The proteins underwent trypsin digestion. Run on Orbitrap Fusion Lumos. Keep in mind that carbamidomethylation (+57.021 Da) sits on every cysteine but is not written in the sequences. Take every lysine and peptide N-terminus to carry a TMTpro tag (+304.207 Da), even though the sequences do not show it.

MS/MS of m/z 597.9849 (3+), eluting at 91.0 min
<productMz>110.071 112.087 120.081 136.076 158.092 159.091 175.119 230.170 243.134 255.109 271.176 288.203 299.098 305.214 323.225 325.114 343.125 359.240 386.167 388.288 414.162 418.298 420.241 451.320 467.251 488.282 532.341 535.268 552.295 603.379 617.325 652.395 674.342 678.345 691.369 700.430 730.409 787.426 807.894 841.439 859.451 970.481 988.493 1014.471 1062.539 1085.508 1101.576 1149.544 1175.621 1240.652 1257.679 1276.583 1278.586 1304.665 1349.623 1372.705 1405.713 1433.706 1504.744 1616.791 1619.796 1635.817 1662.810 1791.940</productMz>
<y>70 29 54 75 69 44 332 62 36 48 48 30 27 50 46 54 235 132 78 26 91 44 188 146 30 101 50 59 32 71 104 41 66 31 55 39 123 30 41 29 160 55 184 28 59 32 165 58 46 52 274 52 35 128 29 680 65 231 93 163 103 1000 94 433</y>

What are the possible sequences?
* DDRIEELEEALR (confidence 99%)

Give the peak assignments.
175.119	y1
288.203	y2
359.240	y3
488.282	y4
617.325	y5
730.409	y6
859.451	y7
988.493	y8
1101.576	y9
1257.679	y10
1372.705	y11
420.241	b1
535.268	b2
691.369	b3
467.251	b5^2
1062.539	b6
1175.621	b7
1304.665	b8
1433.706	b9
1504.744	b10
158.092	y1-17
271.176	y2-17
841.439	y7-18
970.481	y8-18
1240.652	y10-17
678.345	y11-17^2
674.342	b3-17
787.426	b4-17
1405.713	a9
1791.940	p
243.134	int. IE
112.087	imm. R-17
305.214	tag ion

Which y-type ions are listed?
y1, y2, y3, y4, y5, y6, y7, y8, y9, y10 and y11.

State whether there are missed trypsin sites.
1 in total, after R3.